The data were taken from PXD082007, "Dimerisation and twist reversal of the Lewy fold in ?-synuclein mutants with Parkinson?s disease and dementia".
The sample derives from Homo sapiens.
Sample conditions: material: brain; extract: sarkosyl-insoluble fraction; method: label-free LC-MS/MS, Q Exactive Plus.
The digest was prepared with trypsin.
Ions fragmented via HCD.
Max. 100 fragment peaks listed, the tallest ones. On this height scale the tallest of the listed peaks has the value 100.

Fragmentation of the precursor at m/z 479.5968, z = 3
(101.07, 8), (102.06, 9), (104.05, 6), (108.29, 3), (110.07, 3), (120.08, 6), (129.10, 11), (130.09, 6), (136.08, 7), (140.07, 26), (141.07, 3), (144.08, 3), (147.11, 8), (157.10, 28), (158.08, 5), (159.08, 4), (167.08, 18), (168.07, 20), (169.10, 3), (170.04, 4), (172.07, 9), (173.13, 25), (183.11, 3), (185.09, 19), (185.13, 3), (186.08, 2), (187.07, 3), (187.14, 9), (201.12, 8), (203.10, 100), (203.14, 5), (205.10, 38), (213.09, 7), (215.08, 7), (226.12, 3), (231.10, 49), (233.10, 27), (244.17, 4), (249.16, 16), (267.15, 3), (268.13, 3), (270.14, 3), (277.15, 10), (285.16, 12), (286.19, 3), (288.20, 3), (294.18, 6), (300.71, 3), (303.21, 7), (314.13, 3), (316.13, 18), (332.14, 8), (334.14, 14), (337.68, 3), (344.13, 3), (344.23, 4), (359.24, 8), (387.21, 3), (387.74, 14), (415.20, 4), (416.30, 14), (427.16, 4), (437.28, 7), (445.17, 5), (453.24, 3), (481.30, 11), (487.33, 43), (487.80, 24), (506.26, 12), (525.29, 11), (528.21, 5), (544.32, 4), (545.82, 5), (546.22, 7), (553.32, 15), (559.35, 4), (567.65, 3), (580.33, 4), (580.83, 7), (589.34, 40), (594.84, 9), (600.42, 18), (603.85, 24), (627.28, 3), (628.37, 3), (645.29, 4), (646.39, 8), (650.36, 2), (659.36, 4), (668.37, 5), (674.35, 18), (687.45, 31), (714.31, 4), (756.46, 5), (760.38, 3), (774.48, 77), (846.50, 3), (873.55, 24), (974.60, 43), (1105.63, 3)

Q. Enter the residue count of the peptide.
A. Residue count: 13.

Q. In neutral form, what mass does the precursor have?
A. It is 1435.769 Da, since (m/z − 1.00728) × 3 gives that value.

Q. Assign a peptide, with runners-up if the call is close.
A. TETMTVSSLAIRK, confident

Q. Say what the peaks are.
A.
147.11,y1
303.21,y2
416.30,y3
487.33,y4
244.17,y4^2
600.42,y5
300.71,y5^2
687.45,y6
344.23,y6^2
774.48,y7
387.74,y7^2
873.55,y8
437.28,y8^2
974.60,y9
487.80,y9^2
1105.63,y10
553.32,y10^2
603.85,y11^2
668.37,y12^2
231.10,b2
332.14,b3
129.10,y1-H2O
130.09,y1-NH3
286.19,y2-NH3
544.32,y10-H2O^2
594.84,y11-H2O^2
659.36,y12-H2O^2
213.09,b2-H2O
314.13,b3-H2O
445.17,b4-H2O
546.22,b5-H2O
645.29,b6-H2O
203.10,a2
173.13,TV-CO internal
183.11,TV-H2O internal
185.13,LA internal
201.12,TV internal
205.10,TM-CO internal
215.08,TM-H2O internal
233.10,TM internal
316.13,TMT-H2O internal
334.14,TMT internal
102.06,Imm-E
104.05,Imm-M

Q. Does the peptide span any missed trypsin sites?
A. 1: after R12.

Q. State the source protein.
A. Band 4.1-like protein 1 (EPB41L1, Q9H4G0), residues 697 to 709.